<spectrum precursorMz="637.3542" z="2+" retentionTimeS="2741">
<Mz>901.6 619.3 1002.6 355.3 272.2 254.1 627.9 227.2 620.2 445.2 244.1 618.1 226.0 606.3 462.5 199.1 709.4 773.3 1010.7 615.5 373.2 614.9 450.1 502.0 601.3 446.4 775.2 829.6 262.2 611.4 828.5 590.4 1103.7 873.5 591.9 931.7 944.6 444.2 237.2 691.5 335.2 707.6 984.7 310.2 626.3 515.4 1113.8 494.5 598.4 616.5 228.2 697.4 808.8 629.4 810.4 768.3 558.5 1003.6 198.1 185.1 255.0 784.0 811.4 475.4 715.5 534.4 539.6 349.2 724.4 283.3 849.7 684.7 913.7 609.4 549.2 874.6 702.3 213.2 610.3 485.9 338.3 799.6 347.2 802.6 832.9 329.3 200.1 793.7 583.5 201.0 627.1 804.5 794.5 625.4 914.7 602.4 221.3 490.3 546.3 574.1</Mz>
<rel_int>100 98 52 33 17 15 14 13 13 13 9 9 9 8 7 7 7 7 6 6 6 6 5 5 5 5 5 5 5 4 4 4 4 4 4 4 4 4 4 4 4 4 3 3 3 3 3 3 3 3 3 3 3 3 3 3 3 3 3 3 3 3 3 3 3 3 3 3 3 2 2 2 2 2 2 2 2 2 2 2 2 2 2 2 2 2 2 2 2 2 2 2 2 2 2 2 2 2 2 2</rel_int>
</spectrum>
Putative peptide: (cam)-ITTPLTDQTVK 85%
Modifications: carbamidomethylation on the N-terminus
Chemical formula: C55H96N14O20
Theoretical neutral mass: 1272.6925 Da
Share of listed intensity explained: 38%
Cleavages seen: 7 of 10
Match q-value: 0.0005
Source protein: Myosin-binding protein C, slow-type (Mybpc1, A0A571BEN1)
Protein positions: 422-432
Order not fixed by the main ion series: P4-L5, T9-K11
Matched peaks:
- 244.1: a2
- 254.1: b2-H2O
- 272.2: b2
- 329.3: y3-H2O
- 347.2: y3
- 355.3: b3-H2O
- 373.2: b3
- 475.4: y4
- 583.5: b5
- 590.4: y5
- 691.5: y6
- 799.6: b7
- 901.6: y8
- 1002.6: y9
- 1003.6: y9 13C
- 1103.7: y10

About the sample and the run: The sample comes from Mus musculus. The protease here was trypsin. MS instrument: LTQ Orbitrap Elite | fragmentation: CID. Fragments were measured at unit resolution, so match them within 0.5 m/z.